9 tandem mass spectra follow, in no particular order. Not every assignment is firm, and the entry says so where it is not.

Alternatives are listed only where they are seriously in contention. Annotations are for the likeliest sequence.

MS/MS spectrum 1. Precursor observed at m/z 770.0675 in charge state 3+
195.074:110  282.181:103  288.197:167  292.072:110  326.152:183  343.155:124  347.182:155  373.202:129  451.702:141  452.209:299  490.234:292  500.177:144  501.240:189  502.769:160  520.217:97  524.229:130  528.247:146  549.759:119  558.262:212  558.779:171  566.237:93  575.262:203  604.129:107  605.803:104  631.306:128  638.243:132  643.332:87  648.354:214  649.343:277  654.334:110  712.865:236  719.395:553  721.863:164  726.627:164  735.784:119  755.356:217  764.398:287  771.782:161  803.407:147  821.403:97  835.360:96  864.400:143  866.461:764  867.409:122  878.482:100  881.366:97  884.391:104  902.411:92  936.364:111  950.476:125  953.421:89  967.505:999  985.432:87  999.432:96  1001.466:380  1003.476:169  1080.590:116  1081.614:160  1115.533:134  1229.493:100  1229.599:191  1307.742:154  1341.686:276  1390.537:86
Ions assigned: 451.702 is b8++, 501.240 is b9++, 549.759 is b10-NH3++, 558.262 is b10++, 575.262 is b5, 605.803 is b11-H2O++, 648.354 is y6, 712.865 is b13-H2O++, 719.395 is y7, 721.863 is b13++, 755.356 is b7-H2O, 764.398 is prec-NH3+++, 866.461 is y8, 884.391 is b8-H2O, 902.411 is b8, 950.476 is y9-NH3, 967.505 is y9, 1001.466 is b9, 1080.590 is y10, 1115.533 is b10, 1307.742 is y12, 1341.686 is b12
Peptide: ETEKSPTEVNLLTFASTLEAK
Posterior probability: 0.90
Alternatives: none in contention

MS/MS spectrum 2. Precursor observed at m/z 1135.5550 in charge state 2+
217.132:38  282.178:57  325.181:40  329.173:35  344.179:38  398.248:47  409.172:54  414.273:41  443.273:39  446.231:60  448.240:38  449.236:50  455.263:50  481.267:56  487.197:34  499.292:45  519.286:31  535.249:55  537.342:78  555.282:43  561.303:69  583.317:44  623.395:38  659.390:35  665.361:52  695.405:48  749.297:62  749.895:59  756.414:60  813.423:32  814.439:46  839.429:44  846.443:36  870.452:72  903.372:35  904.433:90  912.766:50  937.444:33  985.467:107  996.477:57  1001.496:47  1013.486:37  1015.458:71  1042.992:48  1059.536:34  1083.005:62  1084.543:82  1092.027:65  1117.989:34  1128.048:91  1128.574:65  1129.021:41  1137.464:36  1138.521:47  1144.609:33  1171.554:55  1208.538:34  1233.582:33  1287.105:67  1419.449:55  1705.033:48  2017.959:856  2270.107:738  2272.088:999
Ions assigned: 446.231 is y5, 499.292 is b5, 756.414 is y9, 813.423 is y10, 870.452 is y11, 985.467 is y12, 1084.543 is y13, 1171.554 is y14, 2270.107 is prec
Peptide: IQSLGLGEDWSVDGGPAAAGGGQK
Posterior probability: 0.90
Alternatives: none in contention

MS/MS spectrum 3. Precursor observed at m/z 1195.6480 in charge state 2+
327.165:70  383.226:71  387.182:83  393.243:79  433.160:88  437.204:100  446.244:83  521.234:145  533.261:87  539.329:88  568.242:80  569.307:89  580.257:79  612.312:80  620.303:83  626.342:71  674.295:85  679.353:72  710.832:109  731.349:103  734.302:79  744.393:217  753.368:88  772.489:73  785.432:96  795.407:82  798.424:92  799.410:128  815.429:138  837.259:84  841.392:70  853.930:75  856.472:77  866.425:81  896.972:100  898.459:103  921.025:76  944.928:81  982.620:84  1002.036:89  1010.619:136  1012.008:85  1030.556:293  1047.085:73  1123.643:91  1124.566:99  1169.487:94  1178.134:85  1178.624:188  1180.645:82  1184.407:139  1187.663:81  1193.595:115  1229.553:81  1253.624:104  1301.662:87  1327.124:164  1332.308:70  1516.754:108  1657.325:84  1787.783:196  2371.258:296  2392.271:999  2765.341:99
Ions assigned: 744.393 is b8, 815.429 is b9, 898.459 is b10-H2O
Peptide: IANSSLGTATIITENLISEALMK
Posterior probability: 0.60
Alternatives: LAKTPMRTWGPRPGFTFASLR, probability 0.10; none of these, probability 0.30
The fragments do not clearly separate these candidates.

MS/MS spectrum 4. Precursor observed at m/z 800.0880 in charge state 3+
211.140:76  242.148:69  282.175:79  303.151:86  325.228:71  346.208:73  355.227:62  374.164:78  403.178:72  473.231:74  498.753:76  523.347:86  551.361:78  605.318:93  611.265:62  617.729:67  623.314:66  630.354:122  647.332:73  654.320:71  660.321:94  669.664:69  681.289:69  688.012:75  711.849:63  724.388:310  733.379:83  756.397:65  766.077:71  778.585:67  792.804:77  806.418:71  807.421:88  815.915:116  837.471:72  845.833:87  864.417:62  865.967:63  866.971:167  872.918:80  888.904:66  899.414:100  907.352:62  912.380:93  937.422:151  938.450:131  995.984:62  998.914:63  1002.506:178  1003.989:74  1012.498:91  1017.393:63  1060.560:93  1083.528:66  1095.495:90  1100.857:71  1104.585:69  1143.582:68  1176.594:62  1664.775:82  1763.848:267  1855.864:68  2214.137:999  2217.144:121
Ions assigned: 654.320 is y10++, 872.918 is y14-H2O++, 1002.506 is y16++, 1060.560 is y8, 2214.137 is y18
Peptide: LAPLIQVIQDC[Carbamidomethyl]SHLYHYTVK
Posterior probability: 0.60
Alternatives: none of these, probability 0.40

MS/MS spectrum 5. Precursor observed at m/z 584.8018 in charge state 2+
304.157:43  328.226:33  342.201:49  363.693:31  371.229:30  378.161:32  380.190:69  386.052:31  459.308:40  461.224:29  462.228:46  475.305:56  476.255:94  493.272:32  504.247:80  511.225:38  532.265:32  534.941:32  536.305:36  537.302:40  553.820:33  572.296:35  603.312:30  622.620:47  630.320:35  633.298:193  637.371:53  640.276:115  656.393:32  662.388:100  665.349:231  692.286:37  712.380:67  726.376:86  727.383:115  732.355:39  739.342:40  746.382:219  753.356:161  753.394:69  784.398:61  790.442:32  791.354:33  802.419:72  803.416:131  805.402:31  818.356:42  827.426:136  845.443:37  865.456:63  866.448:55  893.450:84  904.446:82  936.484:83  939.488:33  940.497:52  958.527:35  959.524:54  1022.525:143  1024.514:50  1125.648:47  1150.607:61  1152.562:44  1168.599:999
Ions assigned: 536.305 is y4, 633.298 is b6, 665.349 is y5, 746.382 is b7, 784.398 is y6-H2O, 865.456 is a8, 893.450 is b8, 1168.599 is prec
Peptide: [Gln->pyro-Glu]-QAALHELFEK
Posterior probability: 0.99
Alternatives: none in contention

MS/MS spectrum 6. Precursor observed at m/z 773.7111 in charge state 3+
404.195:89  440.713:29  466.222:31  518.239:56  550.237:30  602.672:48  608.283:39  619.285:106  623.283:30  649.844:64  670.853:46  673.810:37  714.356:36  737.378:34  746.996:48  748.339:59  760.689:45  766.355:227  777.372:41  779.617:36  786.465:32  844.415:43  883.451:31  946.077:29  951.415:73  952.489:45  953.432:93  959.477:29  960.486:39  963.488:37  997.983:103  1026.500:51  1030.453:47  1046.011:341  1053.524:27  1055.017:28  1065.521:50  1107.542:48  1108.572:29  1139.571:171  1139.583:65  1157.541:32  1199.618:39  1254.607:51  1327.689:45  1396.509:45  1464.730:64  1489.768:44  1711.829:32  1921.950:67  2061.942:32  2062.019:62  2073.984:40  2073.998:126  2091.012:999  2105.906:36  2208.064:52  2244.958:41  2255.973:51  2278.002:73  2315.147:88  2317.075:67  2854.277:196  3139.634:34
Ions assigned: 404.195 is y3, 518.239 is y4, 619.285 is y5, 748.339 is y6-H2O, 766.355 is y6, 997.983 is b17-H2O++, 1046.011 is y17++, 1065.521 is y8, 1107.542 is b10, 1254.607 is b11, 2073.984 is y17-NH3, 2091.012 is y17
Peptide: LDPPNRPETSFLWFTNPC[Carbamidomethyl]K
Posterior probability: 0.90
Alternatives: none in contention

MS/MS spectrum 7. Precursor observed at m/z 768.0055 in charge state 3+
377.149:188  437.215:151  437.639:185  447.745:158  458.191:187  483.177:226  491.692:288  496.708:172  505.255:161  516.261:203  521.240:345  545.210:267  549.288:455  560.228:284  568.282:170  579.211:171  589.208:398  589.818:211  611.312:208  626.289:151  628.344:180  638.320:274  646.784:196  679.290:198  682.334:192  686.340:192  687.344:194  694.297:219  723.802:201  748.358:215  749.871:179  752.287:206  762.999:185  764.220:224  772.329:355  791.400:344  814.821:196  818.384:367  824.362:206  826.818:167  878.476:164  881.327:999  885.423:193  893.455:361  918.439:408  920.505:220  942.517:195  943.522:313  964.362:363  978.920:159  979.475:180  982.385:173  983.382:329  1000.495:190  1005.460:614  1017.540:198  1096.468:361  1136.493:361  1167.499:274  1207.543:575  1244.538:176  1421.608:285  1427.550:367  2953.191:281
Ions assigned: 483.177 is b8-NH3++, 491.692 is b8++, 549.288 is y5, 686.340 is y6, 752.287 is b6, 881.327 is b7, 918.439 is y8, 964.362 is b8-H2O, 982.385 is b8, 1005.460 is y9, 1136.493 is y10, 1207.543 is y11
Peptide: SRDDDYETIAMSTMHTDVSK
Posterior probability: 0.90
Alternatives: none in contention

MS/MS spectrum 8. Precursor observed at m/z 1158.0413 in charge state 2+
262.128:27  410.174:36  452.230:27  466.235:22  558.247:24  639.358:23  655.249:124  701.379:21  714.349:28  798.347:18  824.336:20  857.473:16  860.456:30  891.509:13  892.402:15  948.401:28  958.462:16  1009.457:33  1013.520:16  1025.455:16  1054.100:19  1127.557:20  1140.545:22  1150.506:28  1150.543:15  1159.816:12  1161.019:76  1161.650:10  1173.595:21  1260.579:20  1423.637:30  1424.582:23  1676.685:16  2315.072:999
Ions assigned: 262.128 is b3-H2O, 466.235 is y3, 655.249 is b6, 891.509 is y8, 1009.457 is y19-H2O++, 1424.582 is b14, 2315.072 is prec
Peptide: HAAEMDPDSDAGQVAVALAYQR
Posterior probability: 0.60
Alternatives: none of these, probability 0.40

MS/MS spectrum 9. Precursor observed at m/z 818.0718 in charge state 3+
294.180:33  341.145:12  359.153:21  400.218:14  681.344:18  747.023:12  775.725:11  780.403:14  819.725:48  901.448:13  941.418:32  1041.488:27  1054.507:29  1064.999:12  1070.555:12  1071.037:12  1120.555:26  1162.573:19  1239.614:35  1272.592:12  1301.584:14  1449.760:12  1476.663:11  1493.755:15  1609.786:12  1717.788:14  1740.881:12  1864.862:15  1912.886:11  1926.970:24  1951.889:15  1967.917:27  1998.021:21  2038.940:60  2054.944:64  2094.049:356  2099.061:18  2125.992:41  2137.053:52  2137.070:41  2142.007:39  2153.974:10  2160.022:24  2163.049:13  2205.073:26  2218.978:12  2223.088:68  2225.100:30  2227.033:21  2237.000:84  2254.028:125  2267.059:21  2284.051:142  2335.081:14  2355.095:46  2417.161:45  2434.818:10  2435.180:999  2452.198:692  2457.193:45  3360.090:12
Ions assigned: 294.180 is y2, 341.145 is b3-H2O, 359.153 is b3, 941.418 is y7, 1054.507 is y8, 1162.573 is y20++, 1239.614 is y10, 1449.760 is y12, 1609.786 is y13, 1912.886 is b17-H2O, 2094.049 is y18, 2142.007 is b19-NH3, 2205.073 is y19-H2O, 2223.088 is y19, 2452.198 is prec
Peptide: QTEPATSKC[Carbamidomethyl]PIGKLC[Carbamidomethyl]C[Carbamidomethyl]VLDFK
Posterior probability: 0.90
Alternatives: none in contention

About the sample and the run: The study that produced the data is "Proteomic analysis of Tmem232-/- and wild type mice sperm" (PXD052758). Taxonomy: Mus musculus. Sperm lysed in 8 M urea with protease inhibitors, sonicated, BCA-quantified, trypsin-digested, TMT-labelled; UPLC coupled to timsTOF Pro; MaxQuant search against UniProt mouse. Digested with trypsin. Run on timsTOF Pro. Processing: isotope clusters collapsed and converted to charge 1; other peaks left as measured.